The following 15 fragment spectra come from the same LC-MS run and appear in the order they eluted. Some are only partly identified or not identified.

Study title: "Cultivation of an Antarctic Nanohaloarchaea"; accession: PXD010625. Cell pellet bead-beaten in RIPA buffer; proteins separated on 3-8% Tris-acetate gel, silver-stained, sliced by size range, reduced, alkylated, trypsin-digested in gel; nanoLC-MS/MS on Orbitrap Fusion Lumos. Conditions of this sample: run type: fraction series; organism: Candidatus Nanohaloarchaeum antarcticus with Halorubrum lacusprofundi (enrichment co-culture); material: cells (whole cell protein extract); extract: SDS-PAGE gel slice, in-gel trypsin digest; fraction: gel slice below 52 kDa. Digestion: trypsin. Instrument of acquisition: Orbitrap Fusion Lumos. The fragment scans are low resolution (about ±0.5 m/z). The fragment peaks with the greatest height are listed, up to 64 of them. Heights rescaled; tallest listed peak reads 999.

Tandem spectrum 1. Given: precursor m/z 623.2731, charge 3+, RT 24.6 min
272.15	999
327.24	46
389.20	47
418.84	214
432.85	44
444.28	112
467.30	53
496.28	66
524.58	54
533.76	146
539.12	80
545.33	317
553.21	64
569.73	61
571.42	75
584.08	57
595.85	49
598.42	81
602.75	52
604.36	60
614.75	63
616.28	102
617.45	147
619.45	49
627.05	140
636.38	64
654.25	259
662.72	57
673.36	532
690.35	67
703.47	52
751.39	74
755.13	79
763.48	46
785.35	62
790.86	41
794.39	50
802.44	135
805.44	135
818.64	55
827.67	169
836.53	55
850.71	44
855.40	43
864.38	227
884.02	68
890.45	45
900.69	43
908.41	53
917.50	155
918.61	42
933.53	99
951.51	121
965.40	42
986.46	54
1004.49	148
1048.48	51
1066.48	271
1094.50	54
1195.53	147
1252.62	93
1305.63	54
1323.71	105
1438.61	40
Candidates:
- TGN(+0.98)GAHDPLSDEGATGDPR	90%
Formula: C74H114N24O33; Calculated monoisotopic mass: 1866.7980 Da; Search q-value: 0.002; Neutral mass: 1866.797 Da
Peaks accounted for:
272.15	y(2)
432.85	b(9)(2+)
444.28	y(4)
467.30	b(10)-H2O(2+)
533.76	b(11)(2+)
539.12	b(6)
545.33	y(5)
598.42	b(12)(2+)
616.28	y(6)
617.45	precursor-H2O(3+)
627.05	b(13)(2+)
636.38	b(7)-H2O
654.25	b(7)
673.36	y(7)
751.39	b(8)
785.35	y(8)-NH3
802.44	y(8)
855.40	y(17)(2+)
864.38	b(9)
884.02	y(18)(2+)
917.50	y(9)
918.61	y(9)+i
933.53	b(10)-H2O
951.51	b(10)
986.46	y(10)-H2O
1004.49	y(10)
1048.48	b(11)-H2O
1066.48	b(11)
1195.53	b(12)
1252.62	b(13)
1305.63	b(14)-H2O
1323.71	b(14)

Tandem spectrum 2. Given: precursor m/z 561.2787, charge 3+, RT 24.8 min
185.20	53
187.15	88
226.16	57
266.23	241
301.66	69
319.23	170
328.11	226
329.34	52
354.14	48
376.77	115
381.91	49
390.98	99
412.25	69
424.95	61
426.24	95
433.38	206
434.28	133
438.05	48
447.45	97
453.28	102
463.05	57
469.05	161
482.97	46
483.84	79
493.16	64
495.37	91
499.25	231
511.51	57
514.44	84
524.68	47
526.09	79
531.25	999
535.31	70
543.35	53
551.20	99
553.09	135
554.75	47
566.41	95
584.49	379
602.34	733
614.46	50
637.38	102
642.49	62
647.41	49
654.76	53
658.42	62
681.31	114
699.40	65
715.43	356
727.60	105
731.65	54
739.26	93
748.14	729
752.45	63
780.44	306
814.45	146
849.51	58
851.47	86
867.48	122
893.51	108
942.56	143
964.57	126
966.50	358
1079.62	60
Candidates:
- ADPDDPKQVIAPDGSR at M+1	99%
Formula: C70H113N21O27; Calculated monoisotopic mass: 1679.8115 Da; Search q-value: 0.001; Neutral mass: 1680.814 Da (M+1 peak)
Peaks accounted for:
187.15	b(2)
266.23	y(5)(2+) or b(3)-H2O
301.66	y(6)(2+)
319.23	y(3)
483.84	b(9)(2+)
499.25	y(14)(3+)
531.25	y(5)
584.49	y(11)(2+)
602.34	y(6)
699.40	y(13)(2+)
715.43	y(7)
748.14	y(14)(2+)
814.45	y(8)
849.51	b(8)-H2O
867.48	b(8)
942.56	y(9)
966.50	b(9)
1079.62	b(10)

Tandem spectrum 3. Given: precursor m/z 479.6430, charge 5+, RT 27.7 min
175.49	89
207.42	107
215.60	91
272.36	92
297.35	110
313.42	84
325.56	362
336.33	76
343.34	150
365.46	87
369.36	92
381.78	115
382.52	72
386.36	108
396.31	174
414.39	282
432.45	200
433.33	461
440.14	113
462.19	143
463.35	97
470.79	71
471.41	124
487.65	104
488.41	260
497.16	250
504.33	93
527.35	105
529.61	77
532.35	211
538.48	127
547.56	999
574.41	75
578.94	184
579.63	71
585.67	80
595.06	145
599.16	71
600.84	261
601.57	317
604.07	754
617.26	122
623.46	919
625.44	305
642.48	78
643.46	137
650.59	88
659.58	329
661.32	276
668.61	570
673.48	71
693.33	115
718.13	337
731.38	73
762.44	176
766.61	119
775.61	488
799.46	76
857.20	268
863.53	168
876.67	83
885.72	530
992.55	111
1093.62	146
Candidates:
- EAAAALPGYDVELTETHHNAKR at M+1	99%
Formula: C103H161N31O35; Calculated monoisotopic mass: 2392.1771 Da; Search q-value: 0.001; Neutral mass: 2393.179 Da (M+1 peak)
Peaks accounted for:
272.36	b(3)
313.42	y(5)(2+)
343.34	b(4)
381.78	y(6)(2+)
396.31	b(5)-H2O
414.39	b(5)
432.45	y(7)(2+)
488.41	y(4)
527.35	b(6)
547.56	y(9)(2+)
604.07	y(10)(2+)
623.46	y(16)(3+)
625.44	y(5)
659.58	y(11)-H2O(2+)
668.61	y(11)(2+)
718.13	y(12)(2+)
762.44	y(6)
775.61	y(13)(2+)
857.20	y(14)(2+)
863.53	y(7)
885.72	y(15)(2+)
992.55	y(8)
1093.62	y(9)

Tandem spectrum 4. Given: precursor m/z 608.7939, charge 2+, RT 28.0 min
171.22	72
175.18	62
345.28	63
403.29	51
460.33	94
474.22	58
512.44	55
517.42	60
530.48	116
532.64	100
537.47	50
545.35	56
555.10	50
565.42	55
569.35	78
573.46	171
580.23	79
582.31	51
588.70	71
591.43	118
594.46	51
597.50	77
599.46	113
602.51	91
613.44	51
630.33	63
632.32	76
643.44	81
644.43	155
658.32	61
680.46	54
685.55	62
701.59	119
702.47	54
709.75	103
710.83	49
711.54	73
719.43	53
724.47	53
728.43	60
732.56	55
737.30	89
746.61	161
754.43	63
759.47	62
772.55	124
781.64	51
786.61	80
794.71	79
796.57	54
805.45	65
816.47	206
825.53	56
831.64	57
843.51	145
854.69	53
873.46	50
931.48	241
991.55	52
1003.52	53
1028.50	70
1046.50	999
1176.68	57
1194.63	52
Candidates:
- AVDDD(+57.02)ALDAVR	40%
- AVDDDALD(+57.02)AVR	25%
- AVDD(+57.02)DALDAVR	10%
- none of these	25%
Too few site-determining ions to place the modification firmly.
Neutral mass: 1215.573 Da
Peaks accounted for for the leading candidate:
171.22	b(2)
175.18	y(1)
345.28	y(3)
460.33	y(4)
573.46	y(5) or y(10)(2+)
644.43	y(6)
816.47	y(7)
931.48	y(8)
1028.50	y(9)-H2O
1046.50	y(9)

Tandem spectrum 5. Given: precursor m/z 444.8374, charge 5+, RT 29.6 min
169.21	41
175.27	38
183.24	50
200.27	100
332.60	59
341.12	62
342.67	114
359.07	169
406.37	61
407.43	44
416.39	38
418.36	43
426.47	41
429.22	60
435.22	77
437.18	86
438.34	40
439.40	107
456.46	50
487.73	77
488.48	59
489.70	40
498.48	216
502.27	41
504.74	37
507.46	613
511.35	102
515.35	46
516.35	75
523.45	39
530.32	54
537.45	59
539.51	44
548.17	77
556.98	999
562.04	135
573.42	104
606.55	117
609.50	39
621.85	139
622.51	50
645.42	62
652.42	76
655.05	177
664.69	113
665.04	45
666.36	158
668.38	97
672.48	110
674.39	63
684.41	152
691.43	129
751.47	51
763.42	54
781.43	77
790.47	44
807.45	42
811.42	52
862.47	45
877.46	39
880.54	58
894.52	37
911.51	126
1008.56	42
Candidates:
- NLEGIRIDPVVEAEHESRR at M+1	99%
Formula: C93H155N31O32; Calculated monoisotopic mass: 2218.1454 Da; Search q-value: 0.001; Neutral mass: 2219.151 Da (M+1 peak)
Peaks accounted for:
175.27	y(1)
200.27	a(2)
342.67	y(5)(2+) or b(6)(2+)
418.36	y(3)
437.18	y(11)(3+)
504.74	b(9)(2+)
507.46	y(8)(2+)
556.98	y(9)(2+)
606.55	y(10)(2+)
621.85	y(16)(3+)
655.05	y(11)(2+)
664.69	y(17)(3+)
666.36	b(6)-NH3 or y(5)-H2O
668.38	b(12)(2+)
684.41	y(5)
911.51	b(8)
1008.56	b(9)

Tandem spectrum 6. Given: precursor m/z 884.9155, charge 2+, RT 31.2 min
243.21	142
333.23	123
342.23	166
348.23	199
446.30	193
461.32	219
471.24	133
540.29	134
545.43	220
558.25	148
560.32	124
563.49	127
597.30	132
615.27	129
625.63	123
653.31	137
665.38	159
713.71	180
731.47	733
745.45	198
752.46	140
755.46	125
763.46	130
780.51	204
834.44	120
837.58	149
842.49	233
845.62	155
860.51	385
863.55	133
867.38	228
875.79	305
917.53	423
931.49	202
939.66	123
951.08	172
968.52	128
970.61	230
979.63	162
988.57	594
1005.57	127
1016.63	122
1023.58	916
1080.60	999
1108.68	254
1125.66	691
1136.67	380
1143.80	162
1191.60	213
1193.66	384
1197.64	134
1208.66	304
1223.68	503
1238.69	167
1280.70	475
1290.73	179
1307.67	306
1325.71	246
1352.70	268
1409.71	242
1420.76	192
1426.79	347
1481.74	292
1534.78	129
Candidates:
- ETEESLYE(+57.02)GEVLTGR	65%
- ETEESLYEGE(+57.02)VLTGR	5%
- none of these	30%
Too few site-determining ions to place the modification firmly.
Neutral mass: 1767.816 Da
Peaks accounted for for the leading candidate:
333.23	y(3)
342.23	b(3)-H2O
446.30	y(4)
461.32	a(4)
471.24	b(4)-H2O
545.43	y(5)
558.25	b(5)-H2O
597.30	y(10)(2+)
731.47	y(7)
834.44	b(7)-H2O
875.79	precursor-H2O(2+)
917.53	y(8)
1080.60	y(9)
1193.66	y(10)
1280.70	y(11)
1409.71	y(12)

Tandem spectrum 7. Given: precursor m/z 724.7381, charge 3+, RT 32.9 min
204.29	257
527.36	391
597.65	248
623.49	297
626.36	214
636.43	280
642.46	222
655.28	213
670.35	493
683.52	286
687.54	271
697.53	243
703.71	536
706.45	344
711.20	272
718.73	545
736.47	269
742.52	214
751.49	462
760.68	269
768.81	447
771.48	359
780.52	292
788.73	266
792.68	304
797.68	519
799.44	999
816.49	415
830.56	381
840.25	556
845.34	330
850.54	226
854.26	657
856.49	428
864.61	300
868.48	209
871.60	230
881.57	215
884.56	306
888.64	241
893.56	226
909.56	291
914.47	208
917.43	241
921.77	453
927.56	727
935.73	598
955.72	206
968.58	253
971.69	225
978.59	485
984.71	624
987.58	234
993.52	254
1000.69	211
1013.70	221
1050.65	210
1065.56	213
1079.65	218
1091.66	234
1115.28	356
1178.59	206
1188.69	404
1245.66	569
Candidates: unassigned
Neutral mass: 2171.192 Da

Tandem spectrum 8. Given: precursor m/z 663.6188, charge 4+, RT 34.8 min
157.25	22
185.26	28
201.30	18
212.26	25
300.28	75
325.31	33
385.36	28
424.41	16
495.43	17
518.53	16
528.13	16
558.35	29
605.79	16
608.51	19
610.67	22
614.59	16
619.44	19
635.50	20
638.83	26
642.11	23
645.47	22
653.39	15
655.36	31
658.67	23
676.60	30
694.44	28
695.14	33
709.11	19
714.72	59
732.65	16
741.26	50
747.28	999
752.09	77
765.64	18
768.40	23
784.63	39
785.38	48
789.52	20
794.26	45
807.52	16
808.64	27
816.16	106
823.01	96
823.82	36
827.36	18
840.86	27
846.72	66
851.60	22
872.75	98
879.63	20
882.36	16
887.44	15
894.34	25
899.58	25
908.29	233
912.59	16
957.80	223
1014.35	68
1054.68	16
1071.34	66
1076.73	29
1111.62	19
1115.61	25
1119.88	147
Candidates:
- LADIPNIVAIKDATGNVSRGEELVR at M+1	99%
Formula: C114H196N34O38; Calculated monoisotopic mass: 2649.4450 Da; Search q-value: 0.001; Neutral mass: 2650.446 Da (M+1 peak)
Peaks accounted for:
185.26	b(2)
300.28	b(3)
645.47	y(5)
694.44	y(13)(2+)
747.28	b(15)(2+)
752.09	y(14)(2+)
816.16	y(15)(2+)
823.01	y(23)(3+)
872.75	y(16)(2+)
908.29	y(17)(2+)
957.80	y(18)(2+)
1014.35	y(19)(2+)
1071.34	y(20)(2+)
1119.88	y(21)(2+)

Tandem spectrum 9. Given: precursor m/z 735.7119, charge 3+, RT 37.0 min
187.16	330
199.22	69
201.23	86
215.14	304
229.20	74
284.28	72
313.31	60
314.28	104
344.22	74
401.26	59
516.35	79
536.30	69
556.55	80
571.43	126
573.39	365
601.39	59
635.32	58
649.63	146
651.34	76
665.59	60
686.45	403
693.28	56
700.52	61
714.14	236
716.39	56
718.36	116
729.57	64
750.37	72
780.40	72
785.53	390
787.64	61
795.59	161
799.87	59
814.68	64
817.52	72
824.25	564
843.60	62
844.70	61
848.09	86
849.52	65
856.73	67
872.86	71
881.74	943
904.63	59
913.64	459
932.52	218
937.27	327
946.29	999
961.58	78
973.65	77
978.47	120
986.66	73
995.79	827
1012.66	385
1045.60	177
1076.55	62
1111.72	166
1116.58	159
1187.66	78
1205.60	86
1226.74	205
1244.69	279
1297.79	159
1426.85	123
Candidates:
- DVVEDGYEADVVKVLGGGQVR at M+1	99%
Formula: C95H154N26O34; Calculated monoisotopic mass: 2203.1121 Da; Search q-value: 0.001; Neutral mass: 2204.114 Da (M+1 peak)
Peaks accounted for:
187.16	a(2)
215.14	b(2)
314.28	b(3)
516.35	y(5)
556.55	y(11)(2+)
573.39	y(6)
649.63	y(13)(2+)
686.45	y(7)
714.14	y(14)(2+)
729.57	precursor-H2O(3+)
750.37	a(7)
785.53	y(8)
795.59	y(15)(2+)
824.25	y(16)(2+)
881.74	y(17)(2+)
913.64	y(9)
946.29	y(18)(2+)
978.47	b(9)
986.66	y(19)-H2O(2+)
995.79	y(19)(2+)
1012.66	y(10)
1111.72	y(11)
1226.74	y(12)
1297.79	y(13)
1426.85	y(14)

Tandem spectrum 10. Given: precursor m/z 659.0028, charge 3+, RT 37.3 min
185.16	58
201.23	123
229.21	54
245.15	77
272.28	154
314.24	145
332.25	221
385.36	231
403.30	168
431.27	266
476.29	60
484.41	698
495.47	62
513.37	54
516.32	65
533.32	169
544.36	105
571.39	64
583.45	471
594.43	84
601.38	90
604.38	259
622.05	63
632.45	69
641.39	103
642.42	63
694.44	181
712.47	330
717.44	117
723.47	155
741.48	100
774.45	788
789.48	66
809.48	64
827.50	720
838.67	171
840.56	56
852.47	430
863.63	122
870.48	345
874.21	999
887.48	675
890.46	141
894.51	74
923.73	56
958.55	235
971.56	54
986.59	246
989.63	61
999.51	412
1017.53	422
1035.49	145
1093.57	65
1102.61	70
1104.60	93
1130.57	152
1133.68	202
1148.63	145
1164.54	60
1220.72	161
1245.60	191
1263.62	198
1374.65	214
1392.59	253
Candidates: none found
Neutral mass: 1973.987 Da

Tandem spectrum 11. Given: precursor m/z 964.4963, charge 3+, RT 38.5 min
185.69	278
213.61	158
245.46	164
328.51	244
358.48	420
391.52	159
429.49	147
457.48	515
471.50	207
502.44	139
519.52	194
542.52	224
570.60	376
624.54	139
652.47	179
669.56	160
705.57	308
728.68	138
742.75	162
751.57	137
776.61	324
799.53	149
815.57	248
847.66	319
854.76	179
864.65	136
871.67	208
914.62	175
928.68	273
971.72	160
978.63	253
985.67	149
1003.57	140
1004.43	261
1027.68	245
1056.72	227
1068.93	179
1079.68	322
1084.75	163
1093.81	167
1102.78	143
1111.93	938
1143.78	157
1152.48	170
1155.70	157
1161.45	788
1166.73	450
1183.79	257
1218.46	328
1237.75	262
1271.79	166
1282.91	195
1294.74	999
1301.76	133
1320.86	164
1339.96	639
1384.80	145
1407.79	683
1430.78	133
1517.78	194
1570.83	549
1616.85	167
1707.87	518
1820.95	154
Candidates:
- VLDELVSEGKIHYLGASTMAAWQLMK at M+1	99%
Formula: C130H208N32O38S2; Calculated monoisotopic mass: 2889.4769 Da; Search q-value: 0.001; Neutral mass: 2890.467 Da (M+1 peak)
Peaks accounted for:
328.51	b(3)
391.52	y(3)
457.48	b(4)
502.44	y(4)-NH3
519.52	y(4)
542.52	a(5)
570.60	b(5)
669.56	b(6)
705.57	y(5)
742.75	b(13)(2+)
776.61	y(6)
847.66	y(7)
854.76	y(15)(2+)
914.62	a(9)
978.63	y(8)
1003.57	y(18)(2+)
1079.68	y(9)
1084.75	b(21)-H2O(2+)
1093.81	b(21)(2+)
1102.78	y(20)-H2O(2+)
1111.93	y(20)(2+)
1155.70	a(11)
1161.45	y(21)(2+)
1166.73	y(10)
1183.79	b(11)
1237.75	y(11)
1294.74	y(12)
1320.86	b(12)
1339.96	y(24)(2+)
1407.79	y(13)
1570.83	y(14)
1707.87	y(15)
1820.95	y(16)

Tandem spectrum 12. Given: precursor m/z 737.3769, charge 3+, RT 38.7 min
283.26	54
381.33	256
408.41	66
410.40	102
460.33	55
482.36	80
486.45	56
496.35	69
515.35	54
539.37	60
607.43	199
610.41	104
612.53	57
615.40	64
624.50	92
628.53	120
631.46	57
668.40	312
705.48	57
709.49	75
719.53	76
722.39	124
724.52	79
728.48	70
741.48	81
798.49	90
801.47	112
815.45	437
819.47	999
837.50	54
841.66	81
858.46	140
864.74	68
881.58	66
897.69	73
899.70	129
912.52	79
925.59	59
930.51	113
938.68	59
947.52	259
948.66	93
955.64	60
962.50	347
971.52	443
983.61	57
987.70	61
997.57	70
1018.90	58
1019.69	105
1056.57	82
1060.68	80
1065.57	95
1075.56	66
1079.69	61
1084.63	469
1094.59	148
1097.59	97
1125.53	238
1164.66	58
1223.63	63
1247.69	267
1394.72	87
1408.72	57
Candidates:
- TATLQLLGTSEFQPDFVGER at M+1	99%
Formula: C98H153N25O33; Calculated monoisotopic mass: 2208.1063 Da; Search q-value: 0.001; Neutral mass: 2209.109 Da (M+1 peak)
Peaks accounted for:
410.40	y(7)(2+)
460.33	y(4)
515.35	b(5)
607.43	y(5)
610.41	b(6)-H2O
612.53	y(10)(2+)
628.53	b(6)
722.39	y(6)
724.52	b(7)-NH3
741.48	b(7)
798.49	b(8)
801.47	y(7)-H2O
819.47	y(7)
881.58	b(9)-H2O
899.70	b(9)
930.51	y(8)-NH3
947.52	y(8)
948.66	y(8)+i
1094.59	y(9)
1097.59	b(11)-H2O
1223.63	y(10)
1394.72	y(12)-NH3

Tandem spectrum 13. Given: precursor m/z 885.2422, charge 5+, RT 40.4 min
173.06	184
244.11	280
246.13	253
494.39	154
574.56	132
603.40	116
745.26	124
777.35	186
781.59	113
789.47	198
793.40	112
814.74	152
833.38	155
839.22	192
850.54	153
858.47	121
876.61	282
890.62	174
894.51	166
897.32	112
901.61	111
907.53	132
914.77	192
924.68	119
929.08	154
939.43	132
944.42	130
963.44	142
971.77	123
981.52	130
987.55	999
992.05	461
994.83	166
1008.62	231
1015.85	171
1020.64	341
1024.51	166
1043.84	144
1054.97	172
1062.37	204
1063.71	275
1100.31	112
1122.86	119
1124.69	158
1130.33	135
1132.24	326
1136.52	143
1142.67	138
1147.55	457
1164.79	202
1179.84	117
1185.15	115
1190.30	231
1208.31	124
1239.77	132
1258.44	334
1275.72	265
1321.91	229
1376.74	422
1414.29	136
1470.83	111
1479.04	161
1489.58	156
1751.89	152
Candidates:
- TAAVNPNQAKEILIEAIEHDGFAHVDFLTQC(+57.02)PTWNKDAR at M+2	98%
Formula: C195H299N55O61S; Calculated monoisotopic mass: 4419.1706 Da; Neutral mass: 4421.175 Da (M+2 peak)
Peaks accounted for:
173.06	b(2)
244.11	b(3)
246.13	y(2)
494.39	y(8)(2+)
574.56	y(9)(2+)
603.40	y(5)
789.47	y(6)
839.22	y(21)(3+)
850.54	b(9)-NH3
890.62	y(7)
929.08	b(26)(3+)
987.55	y(8)
994.83	y(16)(2+)
1015.85	b(28)(3+)
1024.51	y(26)(3+)
1124.69	b(11)
1132.24	y(19)(2+)
1142.67	y(29)(3+)
1147.55	y(9)
1208.31	b(23)-H2O(2+)
1258.44	y(21)(2+)
1275.72	y(10)
1376.74	y(11)
1479.04	y(25)(2+)
1489.58	y(12)
1751.89	y(14)

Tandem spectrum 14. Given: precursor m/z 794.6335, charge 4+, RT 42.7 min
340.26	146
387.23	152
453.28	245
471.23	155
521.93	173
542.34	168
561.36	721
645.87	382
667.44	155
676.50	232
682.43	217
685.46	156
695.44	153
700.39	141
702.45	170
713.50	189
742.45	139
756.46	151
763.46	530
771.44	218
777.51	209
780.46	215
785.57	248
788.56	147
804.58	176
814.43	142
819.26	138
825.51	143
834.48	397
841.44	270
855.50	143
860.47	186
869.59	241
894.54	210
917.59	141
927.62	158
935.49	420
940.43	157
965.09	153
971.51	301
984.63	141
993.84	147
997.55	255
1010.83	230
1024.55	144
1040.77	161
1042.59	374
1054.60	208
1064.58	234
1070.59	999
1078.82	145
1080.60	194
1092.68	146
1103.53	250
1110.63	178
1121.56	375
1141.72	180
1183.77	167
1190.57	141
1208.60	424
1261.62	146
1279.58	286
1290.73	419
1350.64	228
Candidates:
- (+57.02)-GAATIASAAAEALAEQAEAAAASGETASDPAAFR	70%
- none of these	30%
Neutral mass: 3174.505 Da
Peaks accounted for:
340.26	b(4)-H2O
453.28	b(5)-H2O
471.23	b(5)
542.34	b(6)
561.36	y(5)
682.43	b(8)-H2O
700.39	b(8)
763.46	y(7)
771.44	b(9)
814.43	a(10)
834.48	y(8)
935.49	y(9)
971.51	b(11)
984.63	b(22)(2+)
1024.55	b(12)-H2O
1042.59	b(12)
1064.58	y(10)
1121.56	y(11)
1190.57	y(12)-H2O
1208.60	y(12)
1261.62	y(13)-H2O
1279.58	y(13)
1350.64	y(14)

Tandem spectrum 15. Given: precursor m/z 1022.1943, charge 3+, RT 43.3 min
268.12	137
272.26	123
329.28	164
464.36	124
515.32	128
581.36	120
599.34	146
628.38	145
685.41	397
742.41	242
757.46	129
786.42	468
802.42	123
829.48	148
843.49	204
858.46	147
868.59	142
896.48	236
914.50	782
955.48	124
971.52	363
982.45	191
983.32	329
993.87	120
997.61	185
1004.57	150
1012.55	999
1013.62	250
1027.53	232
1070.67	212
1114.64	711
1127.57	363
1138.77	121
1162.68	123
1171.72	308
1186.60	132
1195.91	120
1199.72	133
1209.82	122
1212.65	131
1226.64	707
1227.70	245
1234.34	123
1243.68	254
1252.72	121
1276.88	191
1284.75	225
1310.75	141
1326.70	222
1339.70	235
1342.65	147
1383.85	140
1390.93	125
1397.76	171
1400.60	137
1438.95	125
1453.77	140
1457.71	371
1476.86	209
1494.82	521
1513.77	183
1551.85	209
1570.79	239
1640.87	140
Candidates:
- ELEGGIE(+57.02)ELTDVDLPAVLTVQTGLNEPR	20%
- ELEGGIEE(+57.02)LTDVDLPAVLTVQTGLNEPR	20%
- ELEGGIEELTD(+57.02)VDLPAVLTVQTGLNEPR	20%
- ELEGGIEELTDVD(+57.02)LPAVLTVQTGLNEPR	15%
- none of these	25%
Too few site-determining ions to place the modification firmly.
Neutral mass: 3063.561 Da
Peaks accounted for for the leading candidate:
272.26	y(2)
515.32	y(4)
581.36	b(6)-H2O
599.34	b(6)
628.38	y(5)
685.41	y(6)
786.42	y(7)
896.48	b(8)-H2O or y(8)-H2O
914.50	y(8)
1013.62	y(9)
1027.53	b(9)
1114.64	y(10)
1227.70	y(11)
1243.68	b(11)
1326.70	y(12)
1342.65	b(12)
1397.76	y(13)
1457.71	b(13)
1476.86	y(14)-H2O
1494.82	y(14)
1570.79	b(14)